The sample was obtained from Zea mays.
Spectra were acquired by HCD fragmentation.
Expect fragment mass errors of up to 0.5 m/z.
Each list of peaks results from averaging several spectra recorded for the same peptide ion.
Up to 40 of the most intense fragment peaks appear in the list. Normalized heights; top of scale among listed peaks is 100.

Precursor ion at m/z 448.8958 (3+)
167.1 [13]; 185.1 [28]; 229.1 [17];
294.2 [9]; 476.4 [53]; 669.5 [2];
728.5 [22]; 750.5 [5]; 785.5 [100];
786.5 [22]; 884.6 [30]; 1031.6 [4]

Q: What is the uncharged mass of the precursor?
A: Result 1343.666 Da; calc: (m/z − 1.00728) × 3.

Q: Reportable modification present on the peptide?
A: No.

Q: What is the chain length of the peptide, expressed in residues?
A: Its length is 12 residues.

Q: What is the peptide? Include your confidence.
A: ALEFVGHDLMGR
Certainty: 0.99
Not ruled out: none close

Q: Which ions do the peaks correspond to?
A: b2-H2O at 167.1, b2 at 185.1, y4 at 476.4, y6 at 728.5, y7 at 785.5, y7 13C at 786.5, y8 at 884.6, y9 at 1031.6

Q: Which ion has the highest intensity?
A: At m/z 785.5 the ion is y7, which denotes the last 7 residues (GHDLMGR), charge 1+.